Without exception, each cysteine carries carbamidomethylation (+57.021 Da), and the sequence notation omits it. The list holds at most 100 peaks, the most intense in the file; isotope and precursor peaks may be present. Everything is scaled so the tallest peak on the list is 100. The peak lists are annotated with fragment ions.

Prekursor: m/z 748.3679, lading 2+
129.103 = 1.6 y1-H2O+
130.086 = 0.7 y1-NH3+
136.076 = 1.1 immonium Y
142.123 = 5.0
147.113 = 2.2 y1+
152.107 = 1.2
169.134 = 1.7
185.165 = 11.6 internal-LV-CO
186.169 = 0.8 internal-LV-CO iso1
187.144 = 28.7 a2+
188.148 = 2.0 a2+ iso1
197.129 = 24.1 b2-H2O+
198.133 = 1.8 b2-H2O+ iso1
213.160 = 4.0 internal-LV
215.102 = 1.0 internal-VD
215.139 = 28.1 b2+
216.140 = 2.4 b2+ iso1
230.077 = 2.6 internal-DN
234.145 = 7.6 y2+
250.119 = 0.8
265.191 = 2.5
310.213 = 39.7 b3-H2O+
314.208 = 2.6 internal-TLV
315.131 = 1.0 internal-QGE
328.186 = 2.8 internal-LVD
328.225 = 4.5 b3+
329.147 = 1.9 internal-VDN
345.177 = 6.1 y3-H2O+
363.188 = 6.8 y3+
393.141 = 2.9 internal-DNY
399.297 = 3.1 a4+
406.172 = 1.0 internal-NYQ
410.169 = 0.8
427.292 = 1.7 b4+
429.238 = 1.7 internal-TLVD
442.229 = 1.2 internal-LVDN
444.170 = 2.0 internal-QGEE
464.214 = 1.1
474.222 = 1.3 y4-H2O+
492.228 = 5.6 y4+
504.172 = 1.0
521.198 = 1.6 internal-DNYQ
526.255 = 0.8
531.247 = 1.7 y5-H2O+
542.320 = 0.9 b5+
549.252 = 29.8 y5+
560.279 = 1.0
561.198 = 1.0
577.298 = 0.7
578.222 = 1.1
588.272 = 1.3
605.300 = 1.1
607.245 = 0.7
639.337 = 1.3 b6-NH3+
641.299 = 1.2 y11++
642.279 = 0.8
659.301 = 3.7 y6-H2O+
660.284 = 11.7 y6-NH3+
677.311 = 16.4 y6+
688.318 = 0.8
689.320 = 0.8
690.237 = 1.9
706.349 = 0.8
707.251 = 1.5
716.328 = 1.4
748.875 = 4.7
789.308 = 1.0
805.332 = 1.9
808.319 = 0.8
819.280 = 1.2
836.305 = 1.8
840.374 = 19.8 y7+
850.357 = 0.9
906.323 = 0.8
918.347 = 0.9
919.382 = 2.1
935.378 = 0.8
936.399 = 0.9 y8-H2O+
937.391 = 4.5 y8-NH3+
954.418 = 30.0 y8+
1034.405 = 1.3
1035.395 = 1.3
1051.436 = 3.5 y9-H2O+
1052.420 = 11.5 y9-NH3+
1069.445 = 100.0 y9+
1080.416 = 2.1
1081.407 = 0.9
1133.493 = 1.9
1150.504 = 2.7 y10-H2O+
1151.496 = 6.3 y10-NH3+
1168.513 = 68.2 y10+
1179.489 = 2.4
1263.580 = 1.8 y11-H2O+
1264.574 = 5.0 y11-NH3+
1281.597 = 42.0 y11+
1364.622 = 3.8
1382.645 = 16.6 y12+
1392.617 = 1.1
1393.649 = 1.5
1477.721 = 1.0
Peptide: ITLVDNYQGEESK - 0.99
Modified residues: none; Formula: C64H102N16O25; Monoisotopic mass: 1494.7202 Da; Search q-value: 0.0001; Species: Trichoplusia ni

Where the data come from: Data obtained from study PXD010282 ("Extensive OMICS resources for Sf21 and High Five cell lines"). Species in the dataset: Spodoptera frugiperda and Trichoplusia ni. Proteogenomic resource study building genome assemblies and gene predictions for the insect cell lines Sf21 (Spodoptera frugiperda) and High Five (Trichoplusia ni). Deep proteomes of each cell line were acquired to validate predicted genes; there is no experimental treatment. Recorded for this sample: strain: High Five; material: cells; extract: tryptic peptides, high pH reversed-phase prefractionated; method: MaxQuant Andromeda peak list, HCD FTMS. The proteins had been digested by trypsin. Charge deconvolution was applied to those fragments whose charge was readable.